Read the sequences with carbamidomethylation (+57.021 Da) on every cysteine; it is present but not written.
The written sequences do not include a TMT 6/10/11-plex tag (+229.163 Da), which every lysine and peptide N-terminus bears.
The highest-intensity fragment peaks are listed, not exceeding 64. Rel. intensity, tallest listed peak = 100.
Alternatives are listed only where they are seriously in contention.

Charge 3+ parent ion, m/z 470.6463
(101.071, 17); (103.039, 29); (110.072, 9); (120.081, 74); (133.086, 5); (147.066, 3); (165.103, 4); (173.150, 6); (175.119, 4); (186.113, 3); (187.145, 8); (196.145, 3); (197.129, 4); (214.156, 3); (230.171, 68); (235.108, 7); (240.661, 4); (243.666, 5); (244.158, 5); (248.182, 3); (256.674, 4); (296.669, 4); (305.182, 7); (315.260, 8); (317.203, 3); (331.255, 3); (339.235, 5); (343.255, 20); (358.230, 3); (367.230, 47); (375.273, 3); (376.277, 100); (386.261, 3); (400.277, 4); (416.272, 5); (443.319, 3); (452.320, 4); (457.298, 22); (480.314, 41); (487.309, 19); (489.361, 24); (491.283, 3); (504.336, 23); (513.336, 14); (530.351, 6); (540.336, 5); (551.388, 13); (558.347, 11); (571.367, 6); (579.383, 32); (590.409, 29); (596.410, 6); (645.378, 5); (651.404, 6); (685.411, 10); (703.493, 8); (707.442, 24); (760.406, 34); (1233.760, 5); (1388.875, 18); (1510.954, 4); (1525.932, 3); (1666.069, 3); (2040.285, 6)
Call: HLVQITIK
Probability correct: 0.99
Monoisotopic mass: 1408.9172 Da | Precursor mass error: -0.1 ppm | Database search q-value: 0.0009 | Source protein: Translation initiation factor IF-3, mitochondrial (MTIF3, Q9H2K0) | Protein's organism: Homo sapiens | Neutral mass: 1408.917 Da | Order not fixed by the main ion series: none
Fragment matches: y1 376.277, y2 489.361, y3 590.409, y4 703.493, b1 367.230, b2 480.314, b2(2+) 240.661, b3 579.383, b4 707.442, y6-17(2+) 457.298, a1 339.235, a2 452.320, a3 551.388, Q immonium 101.071, H immonium 110.072, cleaved tag 230.171

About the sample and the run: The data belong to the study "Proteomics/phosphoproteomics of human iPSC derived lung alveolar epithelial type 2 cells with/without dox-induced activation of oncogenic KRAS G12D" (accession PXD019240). This sample is of Homo sapiens origin. Recorded for this sample: strain: iPSC line with NKX2-1 GFP and SFTPC tdTomato reporters; material: iPSC-derived alveolar epithelial type 2 cells; genotype: doxycycline-inducible KRAS G12D in AAVS1; extract: whole proteome; tmt mix: doxycycline vs vehicle. Digestion enzyme: trypsin. The measurements were made on Q Exactive HF-X. The peak lists were processed by MaxQuant, which moves fragments of known charge to their 1+ m/z.